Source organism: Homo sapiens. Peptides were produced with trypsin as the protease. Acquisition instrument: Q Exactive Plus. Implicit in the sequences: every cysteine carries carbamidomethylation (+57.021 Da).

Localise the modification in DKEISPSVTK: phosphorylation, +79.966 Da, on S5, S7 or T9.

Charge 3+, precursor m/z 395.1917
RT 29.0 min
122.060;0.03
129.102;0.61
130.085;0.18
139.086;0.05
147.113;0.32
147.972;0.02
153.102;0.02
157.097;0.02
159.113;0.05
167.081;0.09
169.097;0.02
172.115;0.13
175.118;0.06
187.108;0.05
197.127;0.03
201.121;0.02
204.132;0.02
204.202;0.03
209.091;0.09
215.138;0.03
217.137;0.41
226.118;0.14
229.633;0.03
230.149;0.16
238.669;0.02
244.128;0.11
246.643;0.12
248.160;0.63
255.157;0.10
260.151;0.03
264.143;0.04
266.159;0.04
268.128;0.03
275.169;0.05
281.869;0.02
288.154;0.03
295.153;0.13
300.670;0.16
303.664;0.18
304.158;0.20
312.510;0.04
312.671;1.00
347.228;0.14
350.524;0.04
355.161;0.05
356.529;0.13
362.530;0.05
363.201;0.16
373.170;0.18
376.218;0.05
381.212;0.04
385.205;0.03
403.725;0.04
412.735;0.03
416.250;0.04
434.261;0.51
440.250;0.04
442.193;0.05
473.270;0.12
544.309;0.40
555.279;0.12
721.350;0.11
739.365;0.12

The fragment evidence, y5++ at 266.159 and y4 at 434.261, agrees with S5 but not with S7. The observation of y2 at 248.160, y3 at 347.228 and y4 at 434.261 is consistent with S5 and inconsistent with T9. The location is S5: DKEIS(ph)PSVTK.

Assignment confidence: confident, 99%
Assigned peaks: y1-H2O = 129.10, y1-NH3 = 130.09, y1 = 147.11, b2-H2O = 226.12, y2-H2O = 230.15, b2 = 244.13, y2 = 248.16, y5++ = 266.16, internal-SVT = 288.15, y6-H3PO4++ = 300.67, y3 = 347.23, b3-H2O = 355.16, precursor-H3PO4+++ = 362.53, b3 = 373.17, internal-PSVT = 385.21, y4-H2O = 416.25, y4 = 434.26, b5-H3PO4 = 555.28, b7-H3PO4 = 739.37